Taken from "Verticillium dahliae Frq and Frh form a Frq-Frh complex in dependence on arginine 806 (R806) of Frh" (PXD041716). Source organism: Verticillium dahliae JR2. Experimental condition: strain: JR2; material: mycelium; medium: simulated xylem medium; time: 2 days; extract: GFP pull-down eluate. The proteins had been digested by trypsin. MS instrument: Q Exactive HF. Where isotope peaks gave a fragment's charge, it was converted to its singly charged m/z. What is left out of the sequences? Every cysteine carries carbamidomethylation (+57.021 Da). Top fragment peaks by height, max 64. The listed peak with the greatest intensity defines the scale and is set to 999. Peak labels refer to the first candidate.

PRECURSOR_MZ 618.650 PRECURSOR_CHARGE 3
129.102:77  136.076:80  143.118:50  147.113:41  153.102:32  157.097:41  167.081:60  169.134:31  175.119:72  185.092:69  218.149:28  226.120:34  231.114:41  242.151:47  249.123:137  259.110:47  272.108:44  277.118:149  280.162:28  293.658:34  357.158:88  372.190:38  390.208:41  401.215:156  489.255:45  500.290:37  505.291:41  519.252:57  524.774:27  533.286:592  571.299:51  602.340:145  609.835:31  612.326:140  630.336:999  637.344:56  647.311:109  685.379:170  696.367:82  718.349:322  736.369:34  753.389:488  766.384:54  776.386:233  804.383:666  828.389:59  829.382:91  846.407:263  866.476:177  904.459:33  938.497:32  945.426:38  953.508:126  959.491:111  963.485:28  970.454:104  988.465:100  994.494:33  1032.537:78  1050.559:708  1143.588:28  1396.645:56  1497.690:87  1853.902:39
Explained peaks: no ion series assigned
Best candidate: no peptide assigned
Observed mass: 1852.928 Da